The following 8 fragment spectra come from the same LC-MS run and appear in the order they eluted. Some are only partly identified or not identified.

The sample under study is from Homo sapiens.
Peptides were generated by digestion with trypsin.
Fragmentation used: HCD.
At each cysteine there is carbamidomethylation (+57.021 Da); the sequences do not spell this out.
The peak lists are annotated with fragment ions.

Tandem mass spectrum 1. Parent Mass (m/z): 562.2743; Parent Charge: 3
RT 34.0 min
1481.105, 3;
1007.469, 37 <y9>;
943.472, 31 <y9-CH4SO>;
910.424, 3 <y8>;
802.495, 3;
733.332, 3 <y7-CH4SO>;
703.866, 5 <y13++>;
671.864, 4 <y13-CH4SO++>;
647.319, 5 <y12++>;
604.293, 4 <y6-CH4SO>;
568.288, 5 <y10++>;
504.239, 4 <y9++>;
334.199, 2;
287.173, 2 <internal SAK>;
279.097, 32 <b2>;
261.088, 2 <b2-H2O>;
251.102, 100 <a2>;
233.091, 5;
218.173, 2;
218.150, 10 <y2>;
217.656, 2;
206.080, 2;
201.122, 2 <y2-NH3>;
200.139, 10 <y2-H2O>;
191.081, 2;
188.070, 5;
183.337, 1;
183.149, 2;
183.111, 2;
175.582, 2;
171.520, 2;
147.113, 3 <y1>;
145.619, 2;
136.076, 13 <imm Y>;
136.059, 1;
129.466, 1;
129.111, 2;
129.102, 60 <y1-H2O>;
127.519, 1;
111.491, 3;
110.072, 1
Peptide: DYISAKPLEM(ox)SSEAK
Reliability: 99%
Bonds covered: 7 of 14

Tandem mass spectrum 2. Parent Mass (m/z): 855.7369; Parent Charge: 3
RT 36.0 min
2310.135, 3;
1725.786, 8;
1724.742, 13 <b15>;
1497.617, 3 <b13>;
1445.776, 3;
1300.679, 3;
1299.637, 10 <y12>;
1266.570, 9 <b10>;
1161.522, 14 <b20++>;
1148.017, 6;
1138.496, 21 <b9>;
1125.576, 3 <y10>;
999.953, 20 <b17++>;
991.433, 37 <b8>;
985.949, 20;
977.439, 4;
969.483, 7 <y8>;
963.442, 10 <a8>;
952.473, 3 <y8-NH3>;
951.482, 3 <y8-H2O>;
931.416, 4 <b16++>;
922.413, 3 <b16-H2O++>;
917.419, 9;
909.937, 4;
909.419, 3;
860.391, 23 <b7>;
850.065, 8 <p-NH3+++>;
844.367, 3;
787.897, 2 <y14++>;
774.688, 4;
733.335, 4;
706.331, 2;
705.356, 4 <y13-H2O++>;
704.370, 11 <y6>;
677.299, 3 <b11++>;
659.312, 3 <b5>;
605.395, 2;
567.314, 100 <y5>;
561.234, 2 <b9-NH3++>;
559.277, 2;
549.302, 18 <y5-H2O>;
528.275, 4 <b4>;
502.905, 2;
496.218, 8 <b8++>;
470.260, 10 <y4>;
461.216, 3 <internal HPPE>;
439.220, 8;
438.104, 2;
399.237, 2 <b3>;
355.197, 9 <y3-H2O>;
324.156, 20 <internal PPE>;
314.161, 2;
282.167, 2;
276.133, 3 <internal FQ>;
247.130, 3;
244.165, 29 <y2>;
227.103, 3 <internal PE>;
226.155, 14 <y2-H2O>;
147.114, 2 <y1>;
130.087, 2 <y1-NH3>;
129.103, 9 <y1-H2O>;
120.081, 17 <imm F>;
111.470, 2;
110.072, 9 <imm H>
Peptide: RLEEMSNMFQSSGVQHHPPEPK
Reliability: 99%
Bonds covered: 17 of 21

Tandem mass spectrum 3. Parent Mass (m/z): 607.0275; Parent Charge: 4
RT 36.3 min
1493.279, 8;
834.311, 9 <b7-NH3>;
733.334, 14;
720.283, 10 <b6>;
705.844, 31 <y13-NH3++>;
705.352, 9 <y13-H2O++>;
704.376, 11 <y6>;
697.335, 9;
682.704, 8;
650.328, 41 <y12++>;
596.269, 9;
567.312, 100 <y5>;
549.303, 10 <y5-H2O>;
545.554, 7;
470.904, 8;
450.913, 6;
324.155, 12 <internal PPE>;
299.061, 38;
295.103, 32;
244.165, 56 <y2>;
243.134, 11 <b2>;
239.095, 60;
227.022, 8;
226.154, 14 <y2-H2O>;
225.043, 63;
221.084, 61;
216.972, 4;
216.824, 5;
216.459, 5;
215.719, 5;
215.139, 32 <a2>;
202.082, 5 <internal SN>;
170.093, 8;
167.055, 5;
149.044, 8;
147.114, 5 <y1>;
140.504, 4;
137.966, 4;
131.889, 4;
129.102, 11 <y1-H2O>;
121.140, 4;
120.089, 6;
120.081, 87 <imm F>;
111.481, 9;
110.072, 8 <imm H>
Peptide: LEEM(ox)SNMFQSSGVQHHPPEPK
Reliability: 60%
Other possibilities: LEEMSNM(ox)FQSSGVQHHPPEPK - 30%

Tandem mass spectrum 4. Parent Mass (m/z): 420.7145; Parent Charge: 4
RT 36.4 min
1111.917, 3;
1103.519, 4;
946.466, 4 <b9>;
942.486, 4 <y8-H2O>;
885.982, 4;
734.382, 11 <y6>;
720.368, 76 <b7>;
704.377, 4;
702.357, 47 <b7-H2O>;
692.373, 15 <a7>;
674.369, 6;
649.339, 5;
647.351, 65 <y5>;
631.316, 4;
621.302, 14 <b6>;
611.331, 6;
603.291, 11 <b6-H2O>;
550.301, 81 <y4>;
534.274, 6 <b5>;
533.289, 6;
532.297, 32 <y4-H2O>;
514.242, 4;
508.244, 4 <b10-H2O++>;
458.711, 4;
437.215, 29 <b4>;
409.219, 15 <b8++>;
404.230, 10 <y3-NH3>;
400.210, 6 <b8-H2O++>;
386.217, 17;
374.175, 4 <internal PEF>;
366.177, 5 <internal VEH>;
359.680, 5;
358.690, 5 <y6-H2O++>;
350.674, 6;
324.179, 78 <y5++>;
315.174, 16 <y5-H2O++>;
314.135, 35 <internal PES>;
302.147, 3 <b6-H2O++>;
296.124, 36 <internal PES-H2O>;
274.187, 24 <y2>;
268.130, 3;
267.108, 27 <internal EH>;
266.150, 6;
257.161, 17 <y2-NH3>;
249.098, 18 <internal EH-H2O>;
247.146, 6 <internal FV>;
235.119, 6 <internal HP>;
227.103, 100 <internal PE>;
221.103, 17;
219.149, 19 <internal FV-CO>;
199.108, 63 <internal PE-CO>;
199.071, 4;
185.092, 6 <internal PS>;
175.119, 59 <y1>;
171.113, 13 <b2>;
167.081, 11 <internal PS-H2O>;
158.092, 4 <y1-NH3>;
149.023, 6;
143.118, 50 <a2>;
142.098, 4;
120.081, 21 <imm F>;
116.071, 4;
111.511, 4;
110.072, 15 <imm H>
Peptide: AVEHPSVPESPEFVR
Reliability: 99%
Bonds covered: 11 of 14

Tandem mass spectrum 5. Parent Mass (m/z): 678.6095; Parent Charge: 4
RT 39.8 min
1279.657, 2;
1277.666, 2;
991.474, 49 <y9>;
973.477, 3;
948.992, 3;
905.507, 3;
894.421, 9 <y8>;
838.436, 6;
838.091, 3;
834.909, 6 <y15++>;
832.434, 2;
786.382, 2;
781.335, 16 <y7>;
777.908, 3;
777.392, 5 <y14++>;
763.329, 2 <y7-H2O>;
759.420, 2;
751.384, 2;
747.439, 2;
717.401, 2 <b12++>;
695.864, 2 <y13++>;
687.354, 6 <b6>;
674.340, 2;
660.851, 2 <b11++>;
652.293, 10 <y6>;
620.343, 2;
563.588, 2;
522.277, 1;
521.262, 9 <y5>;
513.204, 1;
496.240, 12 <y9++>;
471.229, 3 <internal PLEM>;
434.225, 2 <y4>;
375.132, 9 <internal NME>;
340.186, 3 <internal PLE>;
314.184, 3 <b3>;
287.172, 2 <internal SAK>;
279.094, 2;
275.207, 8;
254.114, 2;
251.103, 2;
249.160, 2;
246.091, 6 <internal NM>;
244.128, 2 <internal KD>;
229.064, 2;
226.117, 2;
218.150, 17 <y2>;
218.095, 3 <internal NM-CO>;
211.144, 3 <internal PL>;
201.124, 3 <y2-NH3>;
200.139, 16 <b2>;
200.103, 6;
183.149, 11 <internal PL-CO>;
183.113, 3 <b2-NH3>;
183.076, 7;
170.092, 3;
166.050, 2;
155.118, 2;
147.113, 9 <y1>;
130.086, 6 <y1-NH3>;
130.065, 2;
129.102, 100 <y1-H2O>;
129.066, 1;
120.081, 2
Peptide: AKNMEIKVKDYISAKPLEMSSEAK selected as M+1
Reliability: 90%
Bonds covered: 15 of 23

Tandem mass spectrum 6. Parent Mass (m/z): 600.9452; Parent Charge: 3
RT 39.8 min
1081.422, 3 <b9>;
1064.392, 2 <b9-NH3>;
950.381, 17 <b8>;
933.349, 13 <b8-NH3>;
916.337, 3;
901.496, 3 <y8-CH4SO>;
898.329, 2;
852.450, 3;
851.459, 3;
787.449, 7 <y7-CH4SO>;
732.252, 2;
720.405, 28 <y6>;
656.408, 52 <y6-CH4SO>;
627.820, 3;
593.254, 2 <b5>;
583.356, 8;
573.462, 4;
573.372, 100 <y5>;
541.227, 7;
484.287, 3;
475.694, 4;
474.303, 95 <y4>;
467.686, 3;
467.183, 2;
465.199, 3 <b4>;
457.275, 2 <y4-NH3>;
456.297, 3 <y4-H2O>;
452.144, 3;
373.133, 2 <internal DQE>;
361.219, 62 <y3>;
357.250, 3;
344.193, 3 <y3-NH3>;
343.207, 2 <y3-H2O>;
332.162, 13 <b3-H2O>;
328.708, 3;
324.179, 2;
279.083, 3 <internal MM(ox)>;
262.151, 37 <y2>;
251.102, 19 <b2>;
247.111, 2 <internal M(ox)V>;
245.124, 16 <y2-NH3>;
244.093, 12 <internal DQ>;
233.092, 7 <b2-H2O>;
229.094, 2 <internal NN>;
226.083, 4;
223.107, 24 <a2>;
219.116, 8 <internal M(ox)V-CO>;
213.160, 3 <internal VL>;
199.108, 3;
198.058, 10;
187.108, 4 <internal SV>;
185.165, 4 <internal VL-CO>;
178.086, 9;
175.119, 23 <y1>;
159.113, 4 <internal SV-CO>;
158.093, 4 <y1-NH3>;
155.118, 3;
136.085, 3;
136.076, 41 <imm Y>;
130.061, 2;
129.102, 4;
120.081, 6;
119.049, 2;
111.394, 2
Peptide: YSVDQENNMM(ox)VLVSR
Reliability: 99%
Bonds covered: 10 of 14

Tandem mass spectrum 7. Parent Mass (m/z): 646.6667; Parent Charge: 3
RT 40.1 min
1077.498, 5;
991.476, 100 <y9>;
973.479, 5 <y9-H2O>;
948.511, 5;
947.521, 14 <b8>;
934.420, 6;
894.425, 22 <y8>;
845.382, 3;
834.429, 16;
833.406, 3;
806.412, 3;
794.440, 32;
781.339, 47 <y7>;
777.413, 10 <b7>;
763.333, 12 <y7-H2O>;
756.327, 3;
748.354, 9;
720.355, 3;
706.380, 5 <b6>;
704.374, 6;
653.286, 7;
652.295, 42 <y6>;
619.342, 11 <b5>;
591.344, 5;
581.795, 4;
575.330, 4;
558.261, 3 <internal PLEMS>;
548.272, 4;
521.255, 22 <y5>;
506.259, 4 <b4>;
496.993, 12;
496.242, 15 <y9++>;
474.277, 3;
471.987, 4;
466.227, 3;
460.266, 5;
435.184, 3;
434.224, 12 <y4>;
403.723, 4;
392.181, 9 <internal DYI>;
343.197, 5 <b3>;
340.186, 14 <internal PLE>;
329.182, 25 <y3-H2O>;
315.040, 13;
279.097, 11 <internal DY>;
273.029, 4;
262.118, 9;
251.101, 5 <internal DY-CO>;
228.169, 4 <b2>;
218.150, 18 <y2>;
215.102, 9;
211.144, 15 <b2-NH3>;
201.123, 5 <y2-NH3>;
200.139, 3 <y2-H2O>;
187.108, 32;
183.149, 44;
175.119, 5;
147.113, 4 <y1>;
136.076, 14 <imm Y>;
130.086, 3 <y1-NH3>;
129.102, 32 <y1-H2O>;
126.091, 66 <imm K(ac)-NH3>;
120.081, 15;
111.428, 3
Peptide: VKDYISAK(ac)PLEMSSEAK
Reliability: 99%
Bonds covered: 14 of 16

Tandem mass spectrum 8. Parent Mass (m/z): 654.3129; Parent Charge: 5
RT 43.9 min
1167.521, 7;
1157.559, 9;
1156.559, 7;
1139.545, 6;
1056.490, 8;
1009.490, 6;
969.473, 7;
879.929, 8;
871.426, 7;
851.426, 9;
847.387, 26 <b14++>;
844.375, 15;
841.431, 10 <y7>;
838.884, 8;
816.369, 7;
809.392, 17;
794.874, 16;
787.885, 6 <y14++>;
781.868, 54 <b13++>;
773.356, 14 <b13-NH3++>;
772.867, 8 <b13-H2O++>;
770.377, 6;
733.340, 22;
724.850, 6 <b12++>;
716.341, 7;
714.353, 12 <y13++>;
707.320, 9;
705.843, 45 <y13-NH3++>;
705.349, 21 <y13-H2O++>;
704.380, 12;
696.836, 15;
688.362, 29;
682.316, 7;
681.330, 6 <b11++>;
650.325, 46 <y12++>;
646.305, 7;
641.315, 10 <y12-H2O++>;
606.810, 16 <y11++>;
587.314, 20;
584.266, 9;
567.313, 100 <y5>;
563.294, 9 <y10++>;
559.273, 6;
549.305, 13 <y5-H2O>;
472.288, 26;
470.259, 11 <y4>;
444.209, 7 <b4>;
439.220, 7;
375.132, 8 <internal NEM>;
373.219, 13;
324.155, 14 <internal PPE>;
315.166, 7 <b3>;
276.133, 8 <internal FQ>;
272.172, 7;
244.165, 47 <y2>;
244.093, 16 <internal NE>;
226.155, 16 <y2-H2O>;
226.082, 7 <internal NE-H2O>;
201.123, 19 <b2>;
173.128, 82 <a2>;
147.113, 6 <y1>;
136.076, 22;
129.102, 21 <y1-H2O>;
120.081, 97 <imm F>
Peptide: SINEMKRLEEMSNMFQSSGVQHHPPEPK
Reliability: 99%
Bonds covered: 16 of 27